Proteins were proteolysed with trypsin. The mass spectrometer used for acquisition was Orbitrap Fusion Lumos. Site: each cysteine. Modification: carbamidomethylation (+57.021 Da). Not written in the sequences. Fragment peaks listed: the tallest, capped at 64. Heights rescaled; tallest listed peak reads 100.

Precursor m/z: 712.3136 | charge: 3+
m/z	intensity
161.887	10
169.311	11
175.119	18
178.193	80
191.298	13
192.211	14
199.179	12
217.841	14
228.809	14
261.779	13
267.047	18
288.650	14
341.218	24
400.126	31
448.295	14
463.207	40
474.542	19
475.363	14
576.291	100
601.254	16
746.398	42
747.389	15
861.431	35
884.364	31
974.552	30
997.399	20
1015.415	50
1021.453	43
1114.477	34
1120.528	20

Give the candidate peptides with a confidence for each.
{"[Gln->pyro-Glu]-QQCLFHSMVCDGIIQCR": 0.99}

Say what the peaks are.
175.119 = y1+, 463.207 = y3+, 576.291 = y4+, 288.650 = y4++, 746.398 = y6+, 861.431 = y7+, 1021.453 = y8+, 1120.528 = y9+, 400.126 = b3+, 884.364 = b7+, 1015.415 = b8+, 1114.477 = b9+, 997.399 = b8-H2O+

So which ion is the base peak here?
m/z 576.291 represents y4+, namely the last 4 residues (IQCR), charge 1+.